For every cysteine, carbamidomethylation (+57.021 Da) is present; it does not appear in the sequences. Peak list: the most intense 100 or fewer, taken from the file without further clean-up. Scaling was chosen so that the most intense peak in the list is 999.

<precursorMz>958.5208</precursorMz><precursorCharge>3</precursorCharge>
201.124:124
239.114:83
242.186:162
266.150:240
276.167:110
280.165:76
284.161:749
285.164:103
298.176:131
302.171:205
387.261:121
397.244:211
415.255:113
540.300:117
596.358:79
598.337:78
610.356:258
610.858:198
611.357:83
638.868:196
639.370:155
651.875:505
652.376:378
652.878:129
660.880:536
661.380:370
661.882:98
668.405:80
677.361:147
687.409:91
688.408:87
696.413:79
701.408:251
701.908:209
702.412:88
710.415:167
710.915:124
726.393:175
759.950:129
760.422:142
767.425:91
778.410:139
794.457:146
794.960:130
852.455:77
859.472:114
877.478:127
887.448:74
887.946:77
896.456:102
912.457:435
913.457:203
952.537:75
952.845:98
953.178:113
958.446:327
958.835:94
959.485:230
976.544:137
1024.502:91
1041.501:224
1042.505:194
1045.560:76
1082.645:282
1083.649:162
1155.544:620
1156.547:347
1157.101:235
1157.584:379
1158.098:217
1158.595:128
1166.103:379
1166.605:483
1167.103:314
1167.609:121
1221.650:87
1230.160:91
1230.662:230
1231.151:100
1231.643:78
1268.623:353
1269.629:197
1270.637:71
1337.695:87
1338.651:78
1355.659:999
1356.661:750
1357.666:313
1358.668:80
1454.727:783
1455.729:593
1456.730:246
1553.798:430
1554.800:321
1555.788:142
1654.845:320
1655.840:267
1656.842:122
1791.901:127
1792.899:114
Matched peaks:
mz,ion
201.12,b2
239.11,internal HT
242.19,internal LK
280.17,internal PTV-18
284.16,b3-18
285.16,b3-18 isotope
298.18,internal PTV
302.17,b3
387.26,a4
397.24,b4-18
415.26,b4
540.30,internal PTVLE
598.34,y4
610.36,b11^2+
610.86,b11^2+ isotope
611.36,b11^2+ 2nd isotope
651.88,b12-18^2+
652.38,b12-18^2+ isotope
652.88,b12-18^2+ 2nd isotope
660.88,b12^2+
661.38,b12^2+ isotope
661.88,b12^2+ 2nd isotope
677.36,internal PTVLEH
701.41,b13-18^2+
701.91,b13-18^2+ isotope
702.41,b13-18^2+ 2nd isotope
710.42,b13^2+
710.92,b13^2+ isotope
726.39,y5
759.95,b14^2+
794.46,b15-18^2+
794.96,b15-18^2+ isotope
887.45,y15-18^2+
887.95,y15-18^2+ isotope
896.46,y15^2+
912.46,y7
913.46,y7 isotope
952.85,precursor-17^3+
953.18,precursor-17^3+ isotope
1041.50,y8
1042.51,y8 isotope
1082.65,b10
1083.65,b10 isotope
1155.54,y9
1156.55,y9 isotope
1157.10,y20-18^2+
1157.58,y20-17^2+
1166.10,y20^2+
1166.61,y20^2+ isotope
1167.10,y20^2+ 2nd isotope
1167.61,y20^2+ 3rd isotope
1230.16,y21^2+
1230.66,y21^2+ isotope
1268.62,y10
1269.63,y10 isotope
1270.64,y10 2nd isotope
1355.66,y11
1356.66,y11 isotope
1357.67,y11 2nd isotope
1358.67,y11 3rd isotope
1454.73,y12
1455.73,y12 isotope
1456.73,y12 2nd isotope
1553.80,y13
1554.80,y13 isotope
1654.85,y14
1655.84,y14 isotope
1656.84,y14 2nd isotope
1791.90,y15
1792.90,y15 isotope
Potential peptides:
* VTTLKPTVLEHTVVSLNEGEQYLFR (confident)
Chemical formula: C130H209N33O40
Calculated monoisotopic mass: 2872.5335 Da
Error: +2.5 ppm
Share of listed intensity explained: 82%
Observed mass: 2872.541 Da
Stretches of unproven order: V1-T2, P6-E10, G19-E20, Y22-R25

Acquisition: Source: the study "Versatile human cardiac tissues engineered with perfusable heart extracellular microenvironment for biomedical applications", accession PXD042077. This one is from Sus scrofa domesticus. Recorded for this sample: material: decellularized heart extracellular matrix hydrogel. Peptides were produced with trypsin as the protease. MS/MS on Q Exactive HF, fragmentation by HCD.